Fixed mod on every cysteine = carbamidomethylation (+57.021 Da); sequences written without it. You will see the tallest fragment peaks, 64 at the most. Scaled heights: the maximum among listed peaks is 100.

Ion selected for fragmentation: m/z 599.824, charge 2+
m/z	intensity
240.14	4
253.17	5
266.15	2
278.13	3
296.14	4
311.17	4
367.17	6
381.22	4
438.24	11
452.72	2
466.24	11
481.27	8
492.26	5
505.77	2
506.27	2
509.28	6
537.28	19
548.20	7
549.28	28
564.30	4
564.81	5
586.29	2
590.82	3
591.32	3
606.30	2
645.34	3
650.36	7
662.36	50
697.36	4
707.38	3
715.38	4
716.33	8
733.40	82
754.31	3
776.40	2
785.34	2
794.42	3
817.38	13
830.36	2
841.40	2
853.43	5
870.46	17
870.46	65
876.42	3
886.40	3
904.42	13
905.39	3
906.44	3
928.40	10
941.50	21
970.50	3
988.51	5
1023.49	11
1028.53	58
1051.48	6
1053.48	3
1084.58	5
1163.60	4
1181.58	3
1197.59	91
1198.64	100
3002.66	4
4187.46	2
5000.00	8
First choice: AVSAHALGSMVR - secure
Modifications: none | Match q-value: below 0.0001
Peak assignments:
492.26,y4
549.28,y5
662.36,y6
733.40,y7
870.46,y8
941.50,y9
1028.53,y10
564.30,y11 2+
466.24,b5
537.28,b6
650.36,b7
707.38,b8
794.42,b9
645.34,y6-NH3
853.43,y8-NH3
505.77,y10-H2O 2+
240.14,b3-H2O
311.17,b4-H2O
776.40,b9-H2O
438.24,a5
509.28,a6
590.82,parent-H2O 2+
1198.64,parent
296.14,SAH internal
367.17,SAHA internal
591.32,parent-H2O 2+ M+1

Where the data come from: The sample comes from Adineta vaga. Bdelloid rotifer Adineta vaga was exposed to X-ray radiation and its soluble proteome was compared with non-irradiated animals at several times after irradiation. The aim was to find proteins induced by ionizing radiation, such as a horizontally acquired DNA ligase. Recorded for this sample: material: whole animal soluble protein extract. Enzyme used for proteolysis: trypsin. Data acquired on timsTOF Pro.